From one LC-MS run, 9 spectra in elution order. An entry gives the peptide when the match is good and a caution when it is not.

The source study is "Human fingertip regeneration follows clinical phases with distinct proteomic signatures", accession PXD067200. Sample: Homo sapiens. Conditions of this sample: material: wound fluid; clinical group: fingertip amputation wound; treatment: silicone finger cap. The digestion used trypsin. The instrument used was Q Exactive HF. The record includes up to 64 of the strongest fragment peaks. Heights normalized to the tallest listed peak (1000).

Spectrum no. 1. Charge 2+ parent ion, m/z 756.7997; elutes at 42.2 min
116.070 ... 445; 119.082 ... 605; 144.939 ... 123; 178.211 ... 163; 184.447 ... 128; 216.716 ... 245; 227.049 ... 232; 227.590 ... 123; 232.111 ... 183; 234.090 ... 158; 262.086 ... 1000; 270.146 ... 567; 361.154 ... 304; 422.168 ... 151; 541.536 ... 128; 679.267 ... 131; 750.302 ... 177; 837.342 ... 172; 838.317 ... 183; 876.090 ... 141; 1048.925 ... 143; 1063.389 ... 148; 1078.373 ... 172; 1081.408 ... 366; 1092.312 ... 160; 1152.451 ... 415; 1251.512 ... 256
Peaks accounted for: 234.090: a_2 | 262.086: b_2 | 361.154: b_3 | 422.168: y_3 | 679.267: y_5 | 750.302: y_6 | 837.342: y_7 | 1063.389: y_9-H2O | 1081.408: y_9 | 1152.451: y_10 | 1251.512: y_11
Candidate: TC(+57.02)VADESAE(+14.02)NC(+57.02)DK
Confidence: fairly confident, 85%
Runners-up: -
Modifications: carbamidomethylation on C2, methylation on E9 and carbamidomethylation on C11 | Precursor mass error: -1.3 ppm | Order not shown by the fragments: T1-C2, D5-E6, E9-N10, C11-K13

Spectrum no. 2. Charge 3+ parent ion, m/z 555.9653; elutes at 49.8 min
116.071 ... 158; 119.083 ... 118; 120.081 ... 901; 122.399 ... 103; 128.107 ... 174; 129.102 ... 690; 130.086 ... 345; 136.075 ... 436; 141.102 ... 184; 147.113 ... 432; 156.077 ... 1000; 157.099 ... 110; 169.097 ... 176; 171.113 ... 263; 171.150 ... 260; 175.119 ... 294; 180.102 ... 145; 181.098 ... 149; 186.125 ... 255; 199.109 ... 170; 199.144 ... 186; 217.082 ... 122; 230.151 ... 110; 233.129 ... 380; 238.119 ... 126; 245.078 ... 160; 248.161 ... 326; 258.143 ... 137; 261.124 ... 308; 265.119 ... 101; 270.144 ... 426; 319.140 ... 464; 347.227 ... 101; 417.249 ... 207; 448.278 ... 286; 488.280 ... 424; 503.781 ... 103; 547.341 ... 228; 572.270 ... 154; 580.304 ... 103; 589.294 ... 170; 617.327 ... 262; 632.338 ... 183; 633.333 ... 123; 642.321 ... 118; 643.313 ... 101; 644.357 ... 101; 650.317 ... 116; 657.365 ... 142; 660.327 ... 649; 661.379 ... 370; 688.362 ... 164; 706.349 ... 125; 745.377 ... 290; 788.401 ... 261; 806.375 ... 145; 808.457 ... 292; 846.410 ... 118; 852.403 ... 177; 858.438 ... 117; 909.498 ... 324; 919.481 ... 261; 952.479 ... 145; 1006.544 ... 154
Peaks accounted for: 116.071: y_2-NH3 2+ | 120.081: immonium F | 129.102: y_1-H2O | 130.086: y_1-NH3 | 147.113: y_1 | 230.151: y_2-H2O | 248.161: y_2 | 270.144: b_2-NH3 | 347.227: y_3 | 448.278: y_4 | 503.781: y_9 2+ | 547.341: y_5 | 572.270: b_6-NH3 | 589.294: b_6 | 632.338: a_7 | 642.321: b_7-H2O | 643.313: b_7-NH3 | 644.357: y_6-NH3 | 660.327: b_7 | 661.379: y_6 | 808.457: y_7 | 858.438: b_9 | 909.498: y_8 | 1006.544: y_9
Candidate: TK(+57.02)STGGAPTFNVTVTK
Confidence: tentative, 45%
Runners-up: (+57.02)-TKSTGGAPTFNVTVTK (doubtful, 25%)

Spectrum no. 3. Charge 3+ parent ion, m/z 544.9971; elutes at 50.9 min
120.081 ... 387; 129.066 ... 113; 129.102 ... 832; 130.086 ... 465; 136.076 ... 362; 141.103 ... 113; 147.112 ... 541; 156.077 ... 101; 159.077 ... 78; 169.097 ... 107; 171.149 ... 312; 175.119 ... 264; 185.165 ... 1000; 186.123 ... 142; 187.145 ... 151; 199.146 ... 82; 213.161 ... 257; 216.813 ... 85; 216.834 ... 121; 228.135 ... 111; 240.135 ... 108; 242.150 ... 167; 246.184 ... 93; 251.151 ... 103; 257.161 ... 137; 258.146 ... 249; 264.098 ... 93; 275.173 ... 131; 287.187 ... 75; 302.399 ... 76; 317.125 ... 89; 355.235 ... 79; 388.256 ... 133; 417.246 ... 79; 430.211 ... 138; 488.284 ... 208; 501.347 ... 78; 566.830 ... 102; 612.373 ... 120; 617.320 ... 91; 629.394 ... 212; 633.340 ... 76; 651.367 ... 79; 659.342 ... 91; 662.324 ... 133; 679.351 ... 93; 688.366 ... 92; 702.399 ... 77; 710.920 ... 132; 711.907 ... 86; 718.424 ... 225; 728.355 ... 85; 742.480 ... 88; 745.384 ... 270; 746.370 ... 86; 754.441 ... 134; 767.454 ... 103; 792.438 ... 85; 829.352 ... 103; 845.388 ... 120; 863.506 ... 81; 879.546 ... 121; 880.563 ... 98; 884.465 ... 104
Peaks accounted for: 129.102: y_1-H2O | 130.086: y_1-NH3 | 147.112: y_1 | 185.165: a_2 | 213.161: b_2 | 257.161: y_2-H2O | 258.146: y_2-NH3 | 275.173: y_2 | 355.235: int. IQL | 388.256: y_3 | 501.347: y_4 | 566.830: b_9 2+ | 612.373: y_5-NH3 | 629.394: y_5 | 702.399: y_11-NH3 2+ | 710.920: y_11 2+ | 742.480: y_6 | 754.441: b_6 | 767.454: y_12 2+ | 879.546: y_7
Candidate: VIEK(+57.02)VQHIQLLQK
Confidence: tentative, 55%
Runners-up: VIE(+57.02)KVQHIQLLQK (doubtful, 20%)

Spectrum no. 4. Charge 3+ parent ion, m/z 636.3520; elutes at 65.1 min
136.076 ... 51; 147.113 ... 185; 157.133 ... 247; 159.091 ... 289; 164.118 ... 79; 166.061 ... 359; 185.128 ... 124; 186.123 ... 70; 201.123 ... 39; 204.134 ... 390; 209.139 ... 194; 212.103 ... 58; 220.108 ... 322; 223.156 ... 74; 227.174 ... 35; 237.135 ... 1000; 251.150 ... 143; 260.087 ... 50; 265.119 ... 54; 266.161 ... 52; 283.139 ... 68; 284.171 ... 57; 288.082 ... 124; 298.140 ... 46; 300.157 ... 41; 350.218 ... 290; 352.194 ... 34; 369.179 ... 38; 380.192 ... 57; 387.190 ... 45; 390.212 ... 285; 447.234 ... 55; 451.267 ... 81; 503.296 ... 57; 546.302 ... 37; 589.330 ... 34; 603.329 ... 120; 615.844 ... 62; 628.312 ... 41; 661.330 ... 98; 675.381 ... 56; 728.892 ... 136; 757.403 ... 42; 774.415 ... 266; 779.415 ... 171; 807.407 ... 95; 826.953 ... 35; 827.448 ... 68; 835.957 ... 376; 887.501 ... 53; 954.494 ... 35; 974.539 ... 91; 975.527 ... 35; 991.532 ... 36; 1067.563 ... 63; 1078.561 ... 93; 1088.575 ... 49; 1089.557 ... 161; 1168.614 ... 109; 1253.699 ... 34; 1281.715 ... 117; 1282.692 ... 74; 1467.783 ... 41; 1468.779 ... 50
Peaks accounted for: 147.113: y_1 | 157.133: int. AL-CO | 159.091: immonium W | 185.128: int. AL | 186.123: y_2-H2O | 204.134: y_2 | 209.139: a_2 | 223.156: int. HL-CO | 237.135: b_2 | 251.150: int. HL | 350.218: b_3 | 352.194: int. HLT | 390.212: y_3 | 451.267: b_4 | 503.296: y_4 | 603.329: y_16 3+ | 615.844: y_11 2+ | 728.892: y_13 2+ | 779.415: y_14 2+ | 826.953: y_15-H2O 2+ | 827.448: y_15-NH3 2+ | 835.957: y_15 2+
Candidate: VHLTPEE(+14.02)KTAVNALWGK
Confidence: tentative, 55%
Runners-up: VHLTPEEK(+14.02)TAVNALWGK (doubtful, 5%); VHLTPE(+14.02)EKTAVNALWGK (doubtful, 5%)

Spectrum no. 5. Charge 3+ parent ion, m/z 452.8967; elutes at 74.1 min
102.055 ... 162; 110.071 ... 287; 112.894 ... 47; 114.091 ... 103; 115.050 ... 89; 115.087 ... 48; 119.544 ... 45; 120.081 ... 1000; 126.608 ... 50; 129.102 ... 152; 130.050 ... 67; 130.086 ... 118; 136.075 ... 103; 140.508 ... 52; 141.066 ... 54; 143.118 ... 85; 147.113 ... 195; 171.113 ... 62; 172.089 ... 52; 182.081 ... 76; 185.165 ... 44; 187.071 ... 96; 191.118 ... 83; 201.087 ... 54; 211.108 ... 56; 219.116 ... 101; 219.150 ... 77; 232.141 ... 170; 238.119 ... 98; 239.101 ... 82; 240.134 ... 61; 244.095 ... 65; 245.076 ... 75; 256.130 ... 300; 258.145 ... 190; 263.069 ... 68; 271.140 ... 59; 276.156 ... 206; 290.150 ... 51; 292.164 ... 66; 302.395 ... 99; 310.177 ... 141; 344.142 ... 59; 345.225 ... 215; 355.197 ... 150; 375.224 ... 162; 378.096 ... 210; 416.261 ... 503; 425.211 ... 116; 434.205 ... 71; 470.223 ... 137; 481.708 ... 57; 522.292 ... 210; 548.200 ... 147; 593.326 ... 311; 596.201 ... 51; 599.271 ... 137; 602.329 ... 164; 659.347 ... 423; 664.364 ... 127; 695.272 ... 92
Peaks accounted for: 102.055: immonium E | 114.091: a_1 | 232.141: y_2 | 238.119: b_2-H2O | 239.101: b_2-NH3 | 244.095: int. GGE | 256.130: b_2 | 345.225: y_3 | 355.197: b_3 | 416.261: y_4 | 470.223: b_4 | 599.271: b_5 | 602.329: y_6 | 659.347: y_7
Candidate: (+42.01)-VNVDEVGGEALGR
Confidence: fairly confident, 85%
Runners-up: -
Modifications: acetylation on the N-terminus | Precursor mass error: +0.1 ppm | Order not shown by the fragments: V1-N2, G8-E9, G12-R13

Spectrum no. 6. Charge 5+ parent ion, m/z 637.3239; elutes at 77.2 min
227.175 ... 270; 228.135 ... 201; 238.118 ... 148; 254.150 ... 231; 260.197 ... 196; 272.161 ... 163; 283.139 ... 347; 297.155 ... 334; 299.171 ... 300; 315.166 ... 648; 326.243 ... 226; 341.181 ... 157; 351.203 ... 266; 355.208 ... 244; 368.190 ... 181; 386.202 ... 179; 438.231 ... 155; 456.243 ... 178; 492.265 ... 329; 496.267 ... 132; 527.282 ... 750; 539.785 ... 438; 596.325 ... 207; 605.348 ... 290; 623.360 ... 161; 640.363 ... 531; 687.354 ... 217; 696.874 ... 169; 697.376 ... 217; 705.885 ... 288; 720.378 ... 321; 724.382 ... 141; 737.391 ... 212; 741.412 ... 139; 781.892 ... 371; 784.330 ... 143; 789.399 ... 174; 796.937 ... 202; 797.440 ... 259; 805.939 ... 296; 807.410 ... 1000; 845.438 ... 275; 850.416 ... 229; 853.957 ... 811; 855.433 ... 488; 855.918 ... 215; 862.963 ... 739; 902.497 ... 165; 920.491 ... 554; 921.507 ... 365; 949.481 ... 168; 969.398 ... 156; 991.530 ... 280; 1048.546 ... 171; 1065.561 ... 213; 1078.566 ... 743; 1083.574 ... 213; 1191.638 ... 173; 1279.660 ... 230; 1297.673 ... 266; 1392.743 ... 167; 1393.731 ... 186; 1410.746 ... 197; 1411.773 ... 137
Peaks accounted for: 254.150: int. ALS-H2O | 272.161: int. ALS | 283.139: int. PNA | 299.171: int. NAL | 355.208: y_3 | 386.202: int. TNAV | 438.231: b_4-H2O | 456.243: b_4 | 492.265: y_4 | 496.267: y_9 2+ | 527.282: b_5 | 539.785: y_10 2+ | 596.325: y_11 2+ | 605.348: y_5 | 640.363: b_6 | 720.378: y_6 | 724.382: b_14 2+ | 737.391: y_14 2+ | 741.412: b_7 | 781.892: b_15 2+ | 789.399: y_7-H2O | 807.410: y_7 | 920.491: y_8 | 991.530: y_9 | 1078.566: y_10 | 1191.638: y_11
Candidate: (+42.01)-KVADALTNAVAHVDDM(+15.99)PNALSALSDLHAHK
Confidence: fairly confident, 85%
Runners-up: -
Modifications: acetylation on the N-terminus and oxidation on M16 | Precursor mass error: +0.2 ppm | Order not shown by the fragments: K1-D4, N8-D14, P17-A19, A28-K30

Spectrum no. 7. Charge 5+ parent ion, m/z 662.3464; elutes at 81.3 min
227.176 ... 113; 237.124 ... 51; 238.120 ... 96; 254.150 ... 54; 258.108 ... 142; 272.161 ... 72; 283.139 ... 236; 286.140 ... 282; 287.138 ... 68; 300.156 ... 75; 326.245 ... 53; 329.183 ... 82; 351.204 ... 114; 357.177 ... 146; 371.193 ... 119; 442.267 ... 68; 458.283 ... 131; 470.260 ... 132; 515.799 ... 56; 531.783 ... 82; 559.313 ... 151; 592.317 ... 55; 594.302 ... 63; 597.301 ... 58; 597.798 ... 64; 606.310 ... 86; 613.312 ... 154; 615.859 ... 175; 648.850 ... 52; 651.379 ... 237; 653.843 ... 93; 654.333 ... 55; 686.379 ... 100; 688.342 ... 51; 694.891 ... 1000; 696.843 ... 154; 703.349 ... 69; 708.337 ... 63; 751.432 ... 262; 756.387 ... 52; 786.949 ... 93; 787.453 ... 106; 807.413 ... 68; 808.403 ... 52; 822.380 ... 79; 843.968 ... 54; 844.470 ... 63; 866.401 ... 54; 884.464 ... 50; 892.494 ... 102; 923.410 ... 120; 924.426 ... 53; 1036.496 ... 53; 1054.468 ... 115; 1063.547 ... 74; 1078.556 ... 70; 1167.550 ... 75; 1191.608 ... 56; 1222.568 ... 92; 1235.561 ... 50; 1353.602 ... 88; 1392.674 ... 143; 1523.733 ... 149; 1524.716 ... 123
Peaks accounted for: 254.150: int. ALS-H2O | 258.108: int. ADA | 272.161: int. ALS | 283.139: int. PNA | 286.140: b_3 | 287.138: int. TNA | 300.156: int. DAL | 329.183: a_4 | 357.177: b_4 | 371.193: int. ADAL | 442.267: a_5 | 470.260: b_5 | 686.379: y_12-H2O 2+ | 696.843: b_14 2+ | 756.387: b_8 | 787.453: y_14 2+ | 844.470: y_15 2+ | 884.464: y_16-NH3 2+ | 1063.547: b_11 | 1191.608: y_21 2+ | 1392.674: b_14 | 1523.733: b_15
Candidate: VADALTNAVAHVDDMPNALSALSDLHAHK(+42.01)LR
Confidence: doubtful, 30%
Runners-up: -

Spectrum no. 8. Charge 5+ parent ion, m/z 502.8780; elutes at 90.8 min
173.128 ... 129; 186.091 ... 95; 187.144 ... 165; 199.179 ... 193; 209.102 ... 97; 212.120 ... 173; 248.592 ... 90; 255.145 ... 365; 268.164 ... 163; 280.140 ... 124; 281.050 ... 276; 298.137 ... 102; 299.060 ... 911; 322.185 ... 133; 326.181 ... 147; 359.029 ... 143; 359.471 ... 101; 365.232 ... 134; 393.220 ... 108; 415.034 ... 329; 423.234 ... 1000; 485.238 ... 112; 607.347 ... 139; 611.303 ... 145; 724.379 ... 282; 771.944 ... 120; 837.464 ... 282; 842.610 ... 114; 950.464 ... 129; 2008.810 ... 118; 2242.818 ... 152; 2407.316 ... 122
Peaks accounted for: 199.179: a_2 | 209.102: int. AH | 212.120: y_4 2+ | 255.145: y_2 | 268.164: int. PAV | 280.140: int. AAH | 298.137: int. PAE | 322.185: int. AHL | 326.181: y_3 | 423.234: y_4 | 724.379: b_6 | 771.944: b_14 2+ | 837.464: b_7 | 950.464: y_9-H2O
Candidate: LLSHC(+57.02)LLVTLAAHLPAEFTPAVH
Confidence: fairly confident, 90%
Runners-up: -
Modifications: carbamidomethylation on C5 | Precursor mass error: +0.8 ppm | Order not shown by the fragments: L1-L6, V8-L14, P15-T19, V22-H23

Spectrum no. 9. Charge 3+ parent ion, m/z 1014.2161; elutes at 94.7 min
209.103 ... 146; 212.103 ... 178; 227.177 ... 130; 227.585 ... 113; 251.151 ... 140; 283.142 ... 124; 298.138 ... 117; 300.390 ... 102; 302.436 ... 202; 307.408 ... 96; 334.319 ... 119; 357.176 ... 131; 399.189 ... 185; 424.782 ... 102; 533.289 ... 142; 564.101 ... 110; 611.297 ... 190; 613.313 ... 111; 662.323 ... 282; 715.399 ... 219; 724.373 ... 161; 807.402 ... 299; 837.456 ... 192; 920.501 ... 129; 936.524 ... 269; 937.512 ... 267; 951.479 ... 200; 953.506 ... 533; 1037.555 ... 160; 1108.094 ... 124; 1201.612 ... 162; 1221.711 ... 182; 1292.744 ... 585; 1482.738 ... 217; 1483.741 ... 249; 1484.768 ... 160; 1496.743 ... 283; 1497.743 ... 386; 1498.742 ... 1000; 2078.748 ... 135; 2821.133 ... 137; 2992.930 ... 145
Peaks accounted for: 209.103: int. AH | 227.177: b_2 | 298.138: int. PAE | 533.289: y_5 | 611.297: b_5 | 715.399: b_13 2+ | 724.373: b_6 | 837.456: b_7 | 920.501: b_17 2+ | 936.524: b_8 | 953.506: y_9 | 1037.555: b_9 | 1201.612: y_11 | 1221.711: b_11 | 1292.744: b_12 | 1498.742: y_14
Candidate: LLSHC(+57.02)LLVTLAAHLPAEFTPAVH(+15.99)ASLDK
Confidence: doubtful, 25%
Runners-up: LLSHC(+57.02)LLVTLAAHLPAEFTP(+15.99)AVHASLDK (doubtful, 10%)